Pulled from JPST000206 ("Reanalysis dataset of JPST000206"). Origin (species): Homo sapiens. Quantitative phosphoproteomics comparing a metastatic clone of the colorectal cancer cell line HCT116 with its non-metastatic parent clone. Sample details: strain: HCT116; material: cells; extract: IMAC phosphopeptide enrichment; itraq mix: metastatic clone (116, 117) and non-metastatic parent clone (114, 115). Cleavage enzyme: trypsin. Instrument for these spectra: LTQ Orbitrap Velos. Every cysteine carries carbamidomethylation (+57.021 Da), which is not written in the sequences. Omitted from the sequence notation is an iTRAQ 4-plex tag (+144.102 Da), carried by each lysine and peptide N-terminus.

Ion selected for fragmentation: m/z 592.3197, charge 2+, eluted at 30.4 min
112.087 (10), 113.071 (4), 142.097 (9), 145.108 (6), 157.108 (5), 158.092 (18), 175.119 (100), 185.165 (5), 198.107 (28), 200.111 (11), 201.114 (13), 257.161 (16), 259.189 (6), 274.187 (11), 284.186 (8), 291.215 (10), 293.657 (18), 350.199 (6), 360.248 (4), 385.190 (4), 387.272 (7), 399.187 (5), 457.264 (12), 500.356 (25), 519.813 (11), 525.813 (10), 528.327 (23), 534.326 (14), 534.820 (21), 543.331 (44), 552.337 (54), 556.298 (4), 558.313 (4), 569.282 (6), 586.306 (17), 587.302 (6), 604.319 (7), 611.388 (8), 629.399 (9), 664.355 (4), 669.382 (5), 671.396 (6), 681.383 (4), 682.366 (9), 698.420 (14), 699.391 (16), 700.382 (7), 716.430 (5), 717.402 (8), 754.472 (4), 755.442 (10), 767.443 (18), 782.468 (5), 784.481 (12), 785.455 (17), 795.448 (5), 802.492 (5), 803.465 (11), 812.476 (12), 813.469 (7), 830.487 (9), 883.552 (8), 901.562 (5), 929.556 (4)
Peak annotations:
y1 +R	175.119
y2 +V	274.187
y3 +L	387.272
y4 +L	500.356
y5 +E	629.399
b5++	399.187
y1-H2O	157.108
y1-NH3	158.092
y2-NH3	257.161
y5-H2O	611.388
y6-H3PO4	698.420
y7-H3PO4	785.455
b3-H3PO4	457.264
b4-H3PO4	586.306
b4-H3PO4++	293.657
b5-H3PO4	699.391
b5-H3PO4++	350.199
b6-H3PO4	812.476
a2	360.248
precursor-H3PO4++	543.331
imm R-NH3	112.087
tag ion	145.108
b4-H3PO4 13C	587.302
b6-H3PO4 13C	813.469
First choice: RSS(+79.97)ELLVR (possible, 55%); alternatively RS(+79.97)SELLVR (possible, 40%)
Organism: Homo sapiens